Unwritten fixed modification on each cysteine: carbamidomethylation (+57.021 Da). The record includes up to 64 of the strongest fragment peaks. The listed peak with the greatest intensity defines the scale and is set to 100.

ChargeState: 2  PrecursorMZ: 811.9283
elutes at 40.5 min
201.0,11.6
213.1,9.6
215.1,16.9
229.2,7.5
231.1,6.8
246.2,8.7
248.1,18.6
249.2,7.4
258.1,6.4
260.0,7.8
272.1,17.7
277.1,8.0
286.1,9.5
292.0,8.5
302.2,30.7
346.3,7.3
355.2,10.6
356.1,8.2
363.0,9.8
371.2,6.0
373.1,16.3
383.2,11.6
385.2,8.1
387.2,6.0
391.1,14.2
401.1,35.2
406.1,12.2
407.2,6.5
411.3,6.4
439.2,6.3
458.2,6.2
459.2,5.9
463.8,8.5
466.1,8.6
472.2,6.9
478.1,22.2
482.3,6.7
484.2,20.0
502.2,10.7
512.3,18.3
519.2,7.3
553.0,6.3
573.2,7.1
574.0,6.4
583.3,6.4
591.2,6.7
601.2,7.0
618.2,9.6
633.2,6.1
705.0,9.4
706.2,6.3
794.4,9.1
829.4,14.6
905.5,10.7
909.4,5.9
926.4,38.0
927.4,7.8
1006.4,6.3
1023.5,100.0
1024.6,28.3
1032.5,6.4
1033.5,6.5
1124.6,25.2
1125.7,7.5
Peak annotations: 246.2 y2 | 458.2 y4 | 248.1 b2 | 363.0 b3 | 478.1 b4 | 591.2 b5 | 229.2 y2-NH3 | 573.2 b5-H2O
Proposed sequence: SCDDIQTFK[Butyryl]LVVK (confidence 35%) / something unlisted (confidence 65%)

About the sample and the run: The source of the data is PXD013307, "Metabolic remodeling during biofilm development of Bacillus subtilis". The sample analysed here came from Bacillus subtilis subsp. subtilis NCIB 3610 = ATCC 6051 = DSM 10. Experimental condition: strain: NCIB 3610; material: pellicle biofilm cells; time: 28 h. Proteins were cut into peptides with trypsin. Fragmentation by HCD. Fragments were measured at unit resolution, so match them within 0.5 m/z.